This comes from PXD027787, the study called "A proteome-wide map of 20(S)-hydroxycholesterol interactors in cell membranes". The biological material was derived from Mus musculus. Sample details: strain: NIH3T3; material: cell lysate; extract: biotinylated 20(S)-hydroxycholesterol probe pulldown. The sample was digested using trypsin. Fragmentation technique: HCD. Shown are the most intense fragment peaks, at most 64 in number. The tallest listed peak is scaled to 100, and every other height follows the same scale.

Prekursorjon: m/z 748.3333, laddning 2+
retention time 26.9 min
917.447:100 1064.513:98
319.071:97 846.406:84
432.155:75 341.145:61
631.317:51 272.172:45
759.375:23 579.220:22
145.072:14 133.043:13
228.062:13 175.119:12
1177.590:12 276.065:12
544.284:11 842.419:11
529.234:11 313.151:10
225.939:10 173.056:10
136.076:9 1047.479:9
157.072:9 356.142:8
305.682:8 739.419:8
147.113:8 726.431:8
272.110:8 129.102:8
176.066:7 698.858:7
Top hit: (+43.01)-DC(+57.02)LFASQSGSQPR - 90%
PTMs: carbamylation on the N-terminus and carbamidomethylation on C2
Molecular formula: C60H94N20O23S
Error: -0.1 ppm
Intensity explained: 74%
Backbone bonds with an ion: 9 of 12
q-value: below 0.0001
Source protein: Alpha-mannosidase 2 (Man2a1, P27046)
Protein's organism: Mus musculus
Neutral mass: 1494.652 Da
Peaks accounted for: 175.119 [y1+], 272.172 [y2+], 544.284 [y5+], 631.317 [y6+], 759.375 [y7+], 846.406 [y8+], 917.447 [y9+], 1064.513 [y10+], 1177.590 [y11+], 319.071 [b2+], 432.155 [b3+], 579.220 [b4+], 1047.479 [y10-NH3+], 313.151 [internal SQP], 133.043 [immonium C(cam)]